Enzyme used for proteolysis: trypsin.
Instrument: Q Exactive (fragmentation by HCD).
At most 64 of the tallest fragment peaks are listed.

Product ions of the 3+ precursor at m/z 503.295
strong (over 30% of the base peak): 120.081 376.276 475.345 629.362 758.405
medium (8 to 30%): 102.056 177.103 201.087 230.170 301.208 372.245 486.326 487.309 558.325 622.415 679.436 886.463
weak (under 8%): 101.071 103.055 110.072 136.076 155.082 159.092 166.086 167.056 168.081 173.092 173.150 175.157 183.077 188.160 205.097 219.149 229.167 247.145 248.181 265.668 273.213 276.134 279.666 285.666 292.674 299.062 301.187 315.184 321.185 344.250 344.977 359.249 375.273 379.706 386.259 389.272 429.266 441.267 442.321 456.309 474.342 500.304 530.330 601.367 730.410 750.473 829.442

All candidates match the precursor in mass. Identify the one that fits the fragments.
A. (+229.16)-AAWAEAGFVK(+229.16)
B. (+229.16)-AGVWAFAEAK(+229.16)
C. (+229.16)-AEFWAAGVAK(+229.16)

Which one? A, (+229.16)-AAWAEAGFVK(+229.16). b and y ions matched in the spectrum: 12 for A, 2 for B and 2 for C.

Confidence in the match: 0.99
Assigned peaks: 120.081 F immonium, 376.276 y1, 475.345 y2, 629.362 b4, 758.405 b5, 102.056 E immonium, 230.170 cleaved tag, 558.325 b3, 372.245 b2, 679.436 y4, 886.463 b7, 177.103 internal GF-CO, 301.208 b1, 622.415 y3, 201.087 internal AE, 750.473 y5, 730.410 a5, 829.442 b6, 530.330 a3, 159.092 W immonium, 219.149 internal FV-CO, 205.097 internal GF, 273.213 a1, 344.250 a2, 173.092 internal AE-CO, 601.367 a4, 183.077 internal AE-H2O, 276.134 internal AGF, 359.249 y1-NH3, 247.145 internal FV